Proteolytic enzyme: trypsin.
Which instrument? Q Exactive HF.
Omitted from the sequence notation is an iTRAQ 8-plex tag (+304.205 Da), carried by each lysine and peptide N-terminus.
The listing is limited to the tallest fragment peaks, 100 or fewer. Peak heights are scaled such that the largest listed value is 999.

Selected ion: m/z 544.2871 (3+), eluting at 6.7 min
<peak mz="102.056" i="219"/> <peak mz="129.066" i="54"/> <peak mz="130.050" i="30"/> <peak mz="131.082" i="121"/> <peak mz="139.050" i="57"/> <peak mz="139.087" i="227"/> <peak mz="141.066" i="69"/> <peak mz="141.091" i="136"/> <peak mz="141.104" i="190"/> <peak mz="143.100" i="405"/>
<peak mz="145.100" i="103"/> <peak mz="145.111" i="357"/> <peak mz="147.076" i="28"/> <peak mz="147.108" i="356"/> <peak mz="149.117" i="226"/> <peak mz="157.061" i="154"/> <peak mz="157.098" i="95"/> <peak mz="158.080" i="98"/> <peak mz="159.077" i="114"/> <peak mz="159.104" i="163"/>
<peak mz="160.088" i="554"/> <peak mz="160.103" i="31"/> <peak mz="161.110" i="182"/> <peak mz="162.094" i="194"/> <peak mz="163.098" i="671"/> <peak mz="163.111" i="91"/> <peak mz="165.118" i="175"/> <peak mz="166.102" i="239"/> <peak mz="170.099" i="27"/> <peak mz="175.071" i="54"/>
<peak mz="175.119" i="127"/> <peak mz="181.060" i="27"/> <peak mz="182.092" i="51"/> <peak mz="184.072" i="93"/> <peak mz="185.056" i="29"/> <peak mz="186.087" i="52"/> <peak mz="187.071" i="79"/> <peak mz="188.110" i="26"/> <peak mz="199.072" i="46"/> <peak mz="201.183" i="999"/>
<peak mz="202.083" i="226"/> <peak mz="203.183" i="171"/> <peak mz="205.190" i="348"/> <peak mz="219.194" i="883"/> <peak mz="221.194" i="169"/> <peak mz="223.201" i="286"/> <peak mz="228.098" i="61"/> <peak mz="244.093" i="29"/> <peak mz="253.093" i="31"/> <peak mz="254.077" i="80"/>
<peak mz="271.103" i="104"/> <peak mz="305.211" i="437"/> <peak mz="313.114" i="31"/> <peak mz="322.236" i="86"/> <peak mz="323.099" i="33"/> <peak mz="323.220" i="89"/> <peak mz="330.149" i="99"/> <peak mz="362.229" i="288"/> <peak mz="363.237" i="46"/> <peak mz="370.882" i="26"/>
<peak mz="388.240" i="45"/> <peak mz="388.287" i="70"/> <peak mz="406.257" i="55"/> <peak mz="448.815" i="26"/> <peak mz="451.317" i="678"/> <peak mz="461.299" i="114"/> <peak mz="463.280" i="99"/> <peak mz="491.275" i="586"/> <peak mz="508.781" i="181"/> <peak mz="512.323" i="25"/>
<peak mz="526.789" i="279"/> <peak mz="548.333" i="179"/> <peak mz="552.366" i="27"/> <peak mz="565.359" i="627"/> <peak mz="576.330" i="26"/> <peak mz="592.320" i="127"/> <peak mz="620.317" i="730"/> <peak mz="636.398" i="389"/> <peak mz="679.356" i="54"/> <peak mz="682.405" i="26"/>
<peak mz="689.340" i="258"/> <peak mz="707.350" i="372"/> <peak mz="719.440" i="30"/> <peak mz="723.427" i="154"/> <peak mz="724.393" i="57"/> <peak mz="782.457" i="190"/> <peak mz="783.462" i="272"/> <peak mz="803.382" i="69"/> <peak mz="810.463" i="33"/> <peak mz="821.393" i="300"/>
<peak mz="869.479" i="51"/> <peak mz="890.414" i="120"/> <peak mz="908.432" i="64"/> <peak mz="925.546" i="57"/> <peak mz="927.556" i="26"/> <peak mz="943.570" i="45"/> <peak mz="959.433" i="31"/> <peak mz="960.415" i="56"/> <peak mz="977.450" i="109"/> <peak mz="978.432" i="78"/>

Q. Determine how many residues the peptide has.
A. Residues: 10.

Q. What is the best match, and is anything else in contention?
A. GEESNSSANK
Confidence: very high, 99%
Runners-up: nothing close

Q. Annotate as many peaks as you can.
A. Imm-E at 102.056, intact tag at 305.211, b1 at 362.229, y1 at 451.317, a2 at 463.280, b2 at 491.275, y2-NH3 at 548.333, y2 at 565.359, a3 at 592.320, b3 at 620.317, y3 at 636.398, a4 at 679.356, b4-H2O at 689.340, b4 at 707.350, y4 at 723.427, b5-H2O at 803.382, y5 at 810.463, b5 at 821.393, b6-H2O at 890.414, b6 at 908.432, b7-H2O at 977.450, b7-NH3 at 978.432

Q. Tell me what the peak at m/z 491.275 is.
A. The peak at m/z 491.275 belongs to b2, i.e. the first 2 residues (GE), charge 1+.

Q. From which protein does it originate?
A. NSF attachment protein beta (A0A3Q1GCT3), residues 155 to 164; the same sequence is also encoded elsewhere (other genes: 2).

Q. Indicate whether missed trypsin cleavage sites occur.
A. No site was missed.

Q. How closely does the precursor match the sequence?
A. Calc. m/z 544.2879, error -1.5 ppm.